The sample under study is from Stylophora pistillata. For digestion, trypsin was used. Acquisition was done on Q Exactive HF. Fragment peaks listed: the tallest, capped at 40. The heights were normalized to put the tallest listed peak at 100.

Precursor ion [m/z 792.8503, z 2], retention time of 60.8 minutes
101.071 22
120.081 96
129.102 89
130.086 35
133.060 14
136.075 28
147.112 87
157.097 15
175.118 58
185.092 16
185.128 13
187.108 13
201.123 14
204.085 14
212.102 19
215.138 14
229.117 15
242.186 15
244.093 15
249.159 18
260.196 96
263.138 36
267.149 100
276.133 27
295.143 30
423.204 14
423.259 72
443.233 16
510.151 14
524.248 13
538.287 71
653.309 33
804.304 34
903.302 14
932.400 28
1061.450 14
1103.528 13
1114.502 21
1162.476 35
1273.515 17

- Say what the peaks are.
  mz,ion
147.112,y1
260.196,y2
423.259,y3
538.287,y4
653.309,y5
804.304,y6
1061.450,y8
1162.476,y9
295.143,b2
423.204,b3
524.248,b4
129.102,y1-H2O
130.086,y1-NH3
242.186,y2-H2O
1273.515,y10-NH3
267.149,a2
276.133,int. FQ
510.151,int. KC[Trioxidation]DD
101.071,imm(Q)
120.081,imm(F)
136.075,imm(Y)

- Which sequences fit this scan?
    FFQTEKC[Trioxidation]DDYLK [90%]